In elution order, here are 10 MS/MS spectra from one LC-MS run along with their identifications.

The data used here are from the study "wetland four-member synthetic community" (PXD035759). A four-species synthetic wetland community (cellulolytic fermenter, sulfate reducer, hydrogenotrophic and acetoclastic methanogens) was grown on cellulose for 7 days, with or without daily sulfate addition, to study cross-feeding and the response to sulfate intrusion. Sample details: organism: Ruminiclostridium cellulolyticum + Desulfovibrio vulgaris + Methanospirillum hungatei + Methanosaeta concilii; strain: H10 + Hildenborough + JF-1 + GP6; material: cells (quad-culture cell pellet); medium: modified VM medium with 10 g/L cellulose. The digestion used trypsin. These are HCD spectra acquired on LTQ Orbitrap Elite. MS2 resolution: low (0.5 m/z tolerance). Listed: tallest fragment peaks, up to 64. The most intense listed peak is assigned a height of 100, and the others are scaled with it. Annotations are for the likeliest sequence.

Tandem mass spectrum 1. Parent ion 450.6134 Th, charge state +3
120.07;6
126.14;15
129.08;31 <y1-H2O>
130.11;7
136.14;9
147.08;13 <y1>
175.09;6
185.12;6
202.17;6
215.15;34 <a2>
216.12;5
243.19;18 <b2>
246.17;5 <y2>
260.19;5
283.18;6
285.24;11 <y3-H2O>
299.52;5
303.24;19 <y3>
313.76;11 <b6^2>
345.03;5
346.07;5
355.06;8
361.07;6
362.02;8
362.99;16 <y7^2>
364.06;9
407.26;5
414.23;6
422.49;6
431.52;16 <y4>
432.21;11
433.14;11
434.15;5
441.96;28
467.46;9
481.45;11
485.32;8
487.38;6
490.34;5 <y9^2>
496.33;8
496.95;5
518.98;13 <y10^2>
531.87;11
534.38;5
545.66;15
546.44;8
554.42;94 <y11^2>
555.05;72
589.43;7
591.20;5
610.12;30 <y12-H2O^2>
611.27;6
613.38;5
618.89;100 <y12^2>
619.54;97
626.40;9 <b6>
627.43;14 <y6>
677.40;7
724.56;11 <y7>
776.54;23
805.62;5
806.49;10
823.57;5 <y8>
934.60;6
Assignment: IEAGRVPPVKGVK, probability 0.99
Modified residues: none
Explained intensity: 47%

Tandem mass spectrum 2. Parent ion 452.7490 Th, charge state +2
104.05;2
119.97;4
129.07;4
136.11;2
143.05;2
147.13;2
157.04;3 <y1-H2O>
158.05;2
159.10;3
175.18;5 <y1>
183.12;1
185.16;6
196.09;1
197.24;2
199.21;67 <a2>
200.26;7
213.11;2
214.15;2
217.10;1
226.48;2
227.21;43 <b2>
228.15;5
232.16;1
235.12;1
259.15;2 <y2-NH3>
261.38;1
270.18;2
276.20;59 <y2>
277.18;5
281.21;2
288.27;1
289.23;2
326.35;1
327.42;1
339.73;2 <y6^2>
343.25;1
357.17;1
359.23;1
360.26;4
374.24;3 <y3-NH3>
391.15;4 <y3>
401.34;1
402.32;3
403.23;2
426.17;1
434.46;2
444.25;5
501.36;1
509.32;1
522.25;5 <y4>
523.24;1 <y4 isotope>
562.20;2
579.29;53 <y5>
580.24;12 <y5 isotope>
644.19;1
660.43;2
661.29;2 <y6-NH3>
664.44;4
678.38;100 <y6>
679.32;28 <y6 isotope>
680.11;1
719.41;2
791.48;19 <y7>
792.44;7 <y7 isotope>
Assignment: ILVGMDTR, probability 0.99
Modified residues: none
Explained intensity: 80%

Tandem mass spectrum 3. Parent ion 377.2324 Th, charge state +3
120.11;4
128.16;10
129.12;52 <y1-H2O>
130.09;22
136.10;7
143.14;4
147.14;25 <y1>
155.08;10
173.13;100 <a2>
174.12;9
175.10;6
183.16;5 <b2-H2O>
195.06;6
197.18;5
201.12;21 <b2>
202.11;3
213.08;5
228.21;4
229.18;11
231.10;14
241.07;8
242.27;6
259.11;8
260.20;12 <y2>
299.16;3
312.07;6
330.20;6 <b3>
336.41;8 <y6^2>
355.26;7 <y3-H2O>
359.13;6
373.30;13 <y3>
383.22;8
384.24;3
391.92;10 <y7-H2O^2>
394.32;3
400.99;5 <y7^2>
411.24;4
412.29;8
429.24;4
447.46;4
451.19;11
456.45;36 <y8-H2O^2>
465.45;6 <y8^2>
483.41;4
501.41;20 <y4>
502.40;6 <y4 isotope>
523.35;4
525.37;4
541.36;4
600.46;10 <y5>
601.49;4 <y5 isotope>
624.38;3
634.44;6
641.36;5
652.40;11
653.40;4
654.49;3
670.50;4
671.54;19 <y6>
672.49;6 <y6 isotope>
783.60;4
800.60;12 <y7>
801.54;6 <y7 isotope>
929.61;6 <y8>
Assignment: TVEEAVKLLK, probability 0.99
Modified residues: none
Explained intensity: 60%

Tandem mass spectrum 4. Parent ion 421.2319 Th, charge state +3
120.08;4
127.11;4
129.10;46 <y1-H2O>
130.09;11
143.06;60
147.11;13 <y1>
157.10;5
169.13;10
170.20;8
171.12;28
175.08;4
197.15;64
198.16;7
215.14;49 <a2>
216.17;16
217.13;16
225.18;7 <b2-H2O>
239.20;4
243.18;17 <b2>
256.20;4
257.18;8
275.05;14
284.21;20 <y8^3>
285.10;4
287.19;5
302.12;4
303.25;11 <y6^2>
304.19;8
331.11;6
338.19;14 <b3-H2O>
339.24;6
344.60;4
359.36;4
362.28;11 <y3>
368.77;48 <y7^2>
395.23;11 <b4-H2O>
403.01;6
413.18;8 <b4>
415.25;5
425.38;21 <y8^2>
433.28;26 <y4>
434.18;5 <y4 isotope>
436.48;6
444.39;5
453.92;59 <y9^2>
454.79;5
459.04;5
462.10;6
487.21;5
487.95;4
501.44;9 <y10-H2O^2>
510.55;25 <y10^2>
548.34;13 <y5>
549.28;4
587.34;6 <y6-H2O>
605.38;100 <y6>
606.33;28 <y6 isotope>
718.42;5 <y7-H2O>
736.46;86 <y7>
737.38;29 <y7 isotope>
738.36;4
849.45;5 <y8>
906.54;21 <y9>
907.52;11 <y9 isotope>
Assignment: EILGLMGDASKK, probability 0.99
Modified residues: none
Explained intensity: 66%

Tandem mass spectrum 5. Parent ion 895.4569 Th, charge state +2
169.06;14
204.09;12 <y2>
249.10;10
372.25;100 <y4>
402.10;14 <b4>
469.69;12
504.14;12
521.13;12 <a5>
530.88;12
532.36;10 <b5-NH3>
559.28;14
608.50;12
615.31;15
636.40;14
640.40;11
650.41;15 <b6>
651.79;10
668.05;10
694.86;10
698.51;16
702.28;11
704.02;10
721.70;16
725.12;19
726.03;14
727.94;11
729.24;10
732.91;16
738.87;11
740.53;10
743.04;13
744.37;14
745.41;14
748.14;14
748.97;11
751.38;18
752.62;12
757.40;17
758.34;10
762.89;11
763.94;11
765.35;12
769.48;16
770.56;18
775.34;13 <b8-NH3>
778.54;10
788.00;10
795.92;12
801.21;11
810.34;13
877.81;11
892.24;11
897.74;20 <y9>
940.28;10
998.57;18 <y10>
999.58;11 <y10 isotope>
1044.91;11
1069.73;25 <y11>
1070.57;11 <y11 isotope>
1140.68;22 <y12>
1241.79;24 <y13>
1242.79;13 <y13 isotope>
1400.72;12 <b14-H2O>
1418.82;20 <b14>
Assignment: DGNDFTAATGNLKIPAGK, probability 0.99
Modified residues: none
Explained intensity: 37%

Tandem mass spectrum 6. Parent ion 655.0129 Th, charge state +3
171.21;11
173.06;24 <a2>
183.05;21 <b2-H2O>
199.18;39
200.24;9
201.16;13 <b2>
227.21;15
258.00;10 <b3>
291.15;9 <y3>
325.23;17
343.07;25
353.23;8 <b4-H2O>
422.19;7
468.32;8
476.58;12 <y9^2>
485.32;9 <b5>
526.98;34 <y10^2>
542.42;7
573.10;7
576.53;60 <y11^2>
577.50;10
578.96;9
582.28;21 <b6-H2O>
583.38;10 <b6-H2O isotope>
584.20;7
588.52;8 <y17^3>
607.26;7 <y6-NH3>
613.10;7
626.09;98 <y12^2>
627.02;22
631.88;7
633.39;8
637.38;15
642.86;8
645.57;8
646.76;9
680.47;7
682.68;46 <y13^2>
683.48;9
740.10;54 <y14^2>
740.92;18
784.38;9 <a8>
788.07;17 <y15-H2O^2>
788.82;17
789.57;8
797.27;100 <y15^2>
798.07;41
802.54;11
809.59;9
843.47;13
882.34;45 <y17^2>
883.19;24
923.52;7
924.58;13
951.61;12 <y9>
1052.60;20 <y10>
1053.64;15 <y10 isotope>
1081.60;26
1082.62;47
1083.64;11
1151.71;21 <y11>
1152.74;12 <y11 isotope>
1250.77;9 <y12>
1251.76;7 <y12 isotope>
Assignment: EAGLNDIVVTNGRYGLGSK, probability 0.99
Modified residues: none
Explained intensity: 58%

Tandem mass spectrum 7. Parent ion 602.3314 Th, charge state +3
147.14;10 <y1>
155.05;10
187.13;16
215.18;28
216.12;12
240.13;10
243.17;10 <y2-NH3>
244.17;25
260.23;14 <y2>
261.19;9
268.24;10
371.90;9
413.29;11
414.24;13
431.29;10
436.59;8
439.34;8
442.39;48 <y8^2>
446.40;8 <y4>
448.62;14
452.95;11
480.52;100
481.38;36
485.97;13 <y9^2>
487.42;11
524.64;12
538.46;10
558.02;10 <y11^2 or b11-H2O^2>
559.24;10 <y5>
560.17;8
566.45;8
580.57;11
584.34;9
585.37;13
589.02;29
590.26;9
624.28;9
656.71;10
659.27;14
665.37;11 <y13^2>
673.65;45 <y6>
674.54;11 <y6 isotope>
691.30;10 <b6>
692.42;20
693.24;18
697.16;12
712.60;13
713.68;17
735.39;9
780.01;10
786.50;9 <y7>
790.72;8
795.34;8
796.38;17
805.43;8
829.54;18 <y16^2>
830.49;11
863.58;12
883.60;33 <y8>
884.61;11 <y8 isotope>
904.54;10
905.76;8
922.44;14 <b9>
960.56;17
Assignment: FKVTNTSGSPINLADLK, probability 0.99
Modified residues: none
Explained intensity: 29%

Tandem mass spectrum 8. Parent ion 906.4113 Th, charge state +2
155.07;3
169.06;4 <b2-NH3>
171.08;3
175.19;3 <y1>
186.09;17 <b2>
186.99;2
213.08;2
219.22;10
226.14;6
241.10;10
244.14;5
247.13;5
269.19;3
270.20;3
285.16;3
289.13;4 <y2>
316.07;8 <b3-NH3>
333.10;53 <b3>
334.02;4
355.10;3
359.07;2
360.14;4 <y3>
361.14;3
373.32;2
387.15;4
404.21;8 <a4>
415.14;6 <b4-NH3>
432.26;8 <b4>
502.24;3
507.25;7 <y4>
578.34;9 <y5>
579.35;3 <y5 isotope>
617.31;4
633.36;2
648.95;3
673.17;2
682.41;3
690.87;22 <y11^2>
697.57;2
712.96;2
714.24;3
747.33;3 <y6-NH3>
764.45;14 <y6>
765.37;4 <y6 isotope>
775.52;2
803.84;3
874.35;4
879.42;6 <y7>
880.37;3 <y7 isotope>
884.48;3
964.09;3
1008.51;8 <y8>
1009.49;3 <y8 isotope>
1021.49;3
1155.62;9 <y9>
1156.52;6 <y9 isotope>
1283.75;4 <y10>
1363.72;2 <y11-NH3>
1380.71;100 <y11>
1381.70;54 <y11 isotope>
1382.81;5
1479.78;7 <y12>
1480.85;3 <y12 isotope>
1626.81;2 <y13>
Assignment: GQM[Oxidation]VPQFEDWAFANR, probability 0.99
Modified residues: oxidation on M3
Explained intensity: 77%

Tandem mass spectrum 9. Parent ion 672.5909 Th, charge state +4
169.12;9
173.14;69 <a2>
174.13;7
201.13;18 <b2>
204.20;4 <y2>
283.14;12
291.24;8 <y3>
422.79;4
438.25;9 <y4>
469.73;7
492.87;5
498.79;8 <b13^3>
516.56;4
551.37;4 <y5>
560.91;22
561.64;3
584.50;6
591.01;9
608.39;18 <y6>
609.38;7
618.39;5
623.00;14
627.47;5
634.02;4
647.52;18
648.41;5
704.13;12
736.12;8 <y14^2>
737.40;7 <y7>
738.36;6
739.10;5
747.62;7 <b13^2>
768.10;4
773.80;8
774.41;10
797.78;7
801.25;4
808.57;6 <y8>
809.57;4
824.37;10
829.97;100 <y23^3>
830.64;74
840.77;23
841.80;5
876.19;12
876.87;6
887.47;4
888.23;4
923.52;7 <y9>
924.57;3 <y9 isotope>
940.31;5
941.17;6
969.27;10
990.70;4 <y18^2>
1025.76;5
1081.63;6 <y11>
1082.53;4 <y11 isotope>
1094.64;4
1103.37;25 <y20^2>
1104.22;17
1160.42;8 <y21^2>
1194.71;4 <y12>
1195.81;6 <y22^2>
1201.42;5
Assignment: TVPANPQTHDRYIISADAEGLFSGK, probability 0.99
Modified residues: none
Explained intensity: 46%

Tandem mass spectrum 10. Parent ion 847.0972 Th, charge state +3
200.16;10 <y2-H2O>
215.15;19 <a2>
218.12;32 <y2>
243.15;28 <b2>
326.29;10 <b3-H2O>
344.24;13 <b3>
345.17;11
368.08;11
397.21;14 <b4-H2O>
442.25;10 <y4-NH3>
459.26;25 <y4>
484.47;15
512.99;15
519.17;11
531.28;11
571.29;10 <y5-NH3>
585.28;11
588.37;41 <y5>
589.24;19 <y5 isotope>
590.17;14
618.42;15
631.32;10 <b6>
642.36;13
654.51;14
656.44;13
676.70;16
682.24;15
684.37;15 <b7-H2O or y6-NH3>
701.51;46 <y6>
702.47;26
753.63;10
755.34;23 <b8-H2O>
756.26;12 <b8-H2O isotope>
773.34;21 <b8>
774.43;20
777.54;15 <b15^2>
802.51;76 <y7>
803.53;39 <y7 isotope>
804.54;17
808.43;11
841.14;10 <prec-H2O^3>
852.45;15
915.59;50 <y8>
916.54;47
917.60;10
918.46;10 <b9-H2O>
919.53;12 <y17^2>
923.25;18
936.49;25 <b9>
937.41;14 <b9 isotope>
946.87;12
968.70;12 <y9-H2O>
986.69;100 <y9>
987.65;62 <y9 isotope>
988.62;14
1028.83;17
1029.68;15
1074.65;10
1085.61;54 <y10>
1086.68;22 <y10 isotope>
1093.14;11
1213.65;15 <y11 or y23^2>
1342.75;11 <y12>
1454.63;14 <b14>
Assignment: IETASEAAYSSSEQVALTIEQIAK, probability 0.99
Modified residues: none
Explained intensity: 67%